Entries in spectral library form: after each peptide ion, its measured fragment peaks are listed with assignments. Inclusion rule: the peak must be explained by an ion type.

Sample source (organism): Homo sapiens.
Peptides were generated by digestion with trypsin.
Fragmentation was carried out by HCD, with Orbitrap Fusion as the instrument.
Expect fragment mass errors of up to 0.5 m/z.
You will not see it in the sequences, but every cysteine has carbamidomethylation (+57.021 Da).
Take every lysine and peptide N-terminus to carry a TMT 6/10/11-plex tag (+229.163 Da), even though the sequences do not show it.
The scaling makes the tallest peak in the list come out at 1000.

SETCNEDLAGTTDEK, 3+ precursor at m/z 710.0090
317.3:108 b1+ | 376.3:864 y1+ |
377.3:155 y1+ M+1 | 446.3:201 b2+ |
475.7:111 y7++ or b6++ | 487.3:186 y2-H2O+ |
505.4:552 y2+ | 506.4:202 y2+ M+1 |
529.4:162 b3-H2O+ | 547.4:421 b3+ |
616.3:163 b9-H2O++ | 620.5:472 y3+ |
689.3:107 b4-H2O+ | 707.4:424 b4+ |
721.5:402 y4+ | 722.4:193 y4+ M+1 |
821.4:258 b5+ | 822.5:350 y5+ |
823.6:156 y5+ M+1 | 879.5:458 y6+ |
880.5:277 y6+ M+1 | 932.5:118 b6-H2O+ or y7-H2O+ |
950.5:370 y7+ | 951.6:218 y7+ M+1 |
1065.5:1000 b7+ | 1178.6:176 y9+ or b8+
Reliability: 99%

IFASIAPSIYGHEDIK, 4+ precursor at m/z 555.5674
343.3:273 b1+ | 376.3:1000 y1+ |
377.3:199 y1+ M+1 | 489.4:265 y2+ |
561.4:357 b3+ | 562.4:173 b3+ M+1 |
602.5:209 y8++ | 604.5:308 y3+ |
630.4:416 b4-H2O+ | 631.4:164 b4-H2O+ M+1 |
648.4:731 b4+ | 649.5:203 b4+ M+1 |
694.5:394 y10++ | 716.5:177 y4-NH3+ |
733.5:347 y4+ | 761.5:293 b5+ |
927.6:218 y6+
Reliability: 99%